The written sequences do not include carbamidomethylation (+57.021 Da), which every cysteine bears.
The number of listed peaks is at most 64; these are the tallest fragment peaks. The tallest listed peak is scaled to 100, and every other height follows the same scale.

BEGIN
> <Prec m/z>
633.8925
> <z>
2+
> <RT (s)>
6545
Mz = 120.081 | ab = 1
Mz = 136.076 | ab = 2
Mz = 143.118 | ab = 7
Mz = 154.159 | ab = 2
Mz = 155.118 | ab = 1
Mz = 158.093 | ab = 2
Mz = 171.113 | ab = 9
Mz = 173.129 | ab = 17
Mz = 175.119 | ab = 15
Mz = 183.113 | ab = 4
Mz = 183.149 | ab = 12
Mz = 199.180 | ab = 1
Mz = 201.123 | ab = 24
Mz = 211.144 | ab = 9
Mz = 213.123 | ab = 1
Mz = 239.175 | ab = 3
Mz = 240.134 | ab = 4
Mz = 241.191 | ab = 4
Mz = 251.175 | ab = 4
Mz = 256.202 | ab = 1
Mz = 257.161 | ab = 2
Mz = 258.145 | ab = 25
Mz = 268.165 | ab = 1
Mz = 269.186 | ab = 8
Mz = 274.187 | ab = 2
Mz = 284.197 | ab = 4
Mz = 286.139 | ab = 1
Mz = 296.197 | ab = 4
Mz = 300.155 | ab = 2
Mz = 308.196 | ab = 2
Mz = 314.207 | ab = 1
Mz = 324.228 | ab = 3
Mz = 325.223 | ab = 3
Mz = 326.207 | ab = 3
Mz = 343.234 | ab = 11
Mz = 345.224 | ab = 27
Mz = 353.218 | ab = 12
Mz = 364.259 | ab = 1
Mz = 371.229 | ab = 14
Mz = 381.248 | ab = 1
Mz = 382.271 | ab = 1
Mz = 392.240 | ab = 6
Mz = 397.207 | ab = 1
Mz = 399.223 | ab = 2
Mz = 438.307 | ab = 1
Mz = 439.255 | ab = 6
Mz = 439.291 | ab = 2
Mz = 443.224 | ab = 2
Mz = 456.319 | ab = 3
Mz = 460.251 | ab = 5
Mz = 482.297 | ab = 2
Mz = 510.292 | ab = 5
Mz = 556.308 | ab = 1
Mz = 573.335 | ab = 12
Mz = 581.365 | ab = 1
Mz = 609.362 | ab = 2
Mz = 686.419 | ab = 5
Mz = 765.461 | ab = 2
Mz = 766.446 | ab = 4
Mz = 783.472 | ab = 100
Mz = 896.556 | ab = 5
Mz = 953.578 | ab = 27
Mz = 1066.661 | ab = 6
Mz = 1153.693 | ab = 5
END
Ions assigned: 143.118 internal IG-CO | 158.093 y1-NH3 | 171.113 internal IG | 173.129 a2 | 175.119 y1 | 183.113 b2-H2O | 183.149 internal LP-CO | 201.123 b2 | 211.144 internal LP | 240.134 internal SIG-H2O | 257.161 y2-NH3 | 258.145 internal SIG | 268.165 internal GLP | 274.187 y2 | 284.197 internal IGL | 286.139 internal DAV | 296.197 b3-H2O | 300.155 internal LDA | 314.207 b3 | 324.228 internal LPI | 343.234 a4 | 345.224 y3 | 353.218 b4-H2O | 371.229 b4 | 381.248 internal IGLP | 392.240 y7 2+ | 399.223 internal LDAV | 439.255 internal PILD | 443.224 y4-NH3 | 460.251 y4 | 510.292 internal PILDA | 556.308 y5-NH3 | 573.335 y5 | 581.365 b6 | 609.362 internal PILDAV | 686.419 y6 | 765.461 y7-H2O | 766.446 y7-NH3 | 783.472 y7 | 896.556 y8 | 953.578 y9 | 1066.661 y10 | 1153.693 y11
Best candidate: ISIGLPILDAVR
Probability correct: 0.99
Also possible: none in contention
Calculated mass: 1265.7707 Da
Precursor error: -0.2 ppm
Explained intensity: 89%
Bond coverage: 11 of 11
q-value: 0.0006
Order not fixed by the main ion series: none

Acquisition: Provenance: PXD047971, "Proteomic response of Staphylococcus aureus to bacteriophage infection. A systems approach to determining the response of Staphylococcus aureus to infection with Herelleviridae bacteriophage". Organism of origin: Staphylococcus aureus. Conditions of this sample: strain: SA191REV (sequence type 239); material: cells; medium: LB. Digestion was done with trypsin. MS/MS acquired on Q Exactive HF.